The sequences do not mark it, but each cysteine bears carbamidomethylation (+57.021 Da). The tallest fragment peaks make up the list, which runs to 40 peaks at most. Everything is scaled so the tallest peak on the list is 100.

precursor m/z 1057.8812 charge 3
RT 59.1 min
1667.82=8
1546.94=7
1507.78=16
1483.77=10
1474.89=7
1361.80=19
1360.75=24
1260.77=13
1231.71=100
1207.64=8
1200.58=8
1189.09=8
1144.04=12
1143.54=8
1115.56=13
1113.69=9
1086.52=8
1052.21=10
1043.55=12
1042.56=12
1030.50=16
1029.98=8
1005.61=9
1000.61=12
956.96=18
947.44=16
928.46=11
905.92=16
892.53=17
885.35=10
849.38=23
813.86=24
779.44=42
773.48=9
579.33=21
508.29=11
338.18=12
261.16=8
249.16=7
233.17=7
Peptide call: YLQAFHHFSENHDALTFLNLGELTILK
Posterior probability: 90%
Modifications: none
Molecular formula: C148H219N37O41
Monoisotopic mass: 3170.6189 Da
Matched intensity: 33%
Cleavages seen: 8 of 26
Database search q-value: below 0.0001
Protein match: Chromosome partition protein Smc (PHG338, Q7WX04)
Position in protein: 114-140
Organism: Cupriavidus necator
Neutral mass: 3170.622 Da
Stretches of unproven order: Y1-D13, G21-K27
Ions assigned: 813.86 b13^2; 849.38 b14^2; 1361.80 y12; 947.44 b16-18^2; 905.92 b15^2; 1260.77 y11; 1144.04 b19^2 iso1; 1000.61 y9; 1052.21 p-17^3; 773.48 y7; 1113.69 y10; 1143.54 b19^2; 1086.52 b18^2; 1029.98 b17^2; 249.16 a2; 1474.89 y13

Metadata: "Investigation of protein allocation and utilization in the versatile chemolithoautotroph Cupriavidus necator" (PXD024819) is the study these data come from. The biological material was derived from Cupriavidus necator H16. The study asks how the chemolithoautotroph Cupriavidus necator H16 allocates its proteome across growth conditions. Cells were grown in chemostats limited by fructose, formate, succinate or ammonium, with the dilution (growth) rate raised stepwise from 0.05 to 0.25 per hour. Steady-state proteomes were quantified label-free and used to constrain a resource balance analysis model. Experimental condition: strain: H16 (DSM 428); genome: GCA_000009285.2; material: whole cells; setting: chemostat steady state; medium: minimal medium, ammonium limitation (fructose carbon source); dilution rate: 0.20 per hour. Proteins were subjected to digestion with trypsin. Spectra from Q Exactive HF, fragmentation method HCD.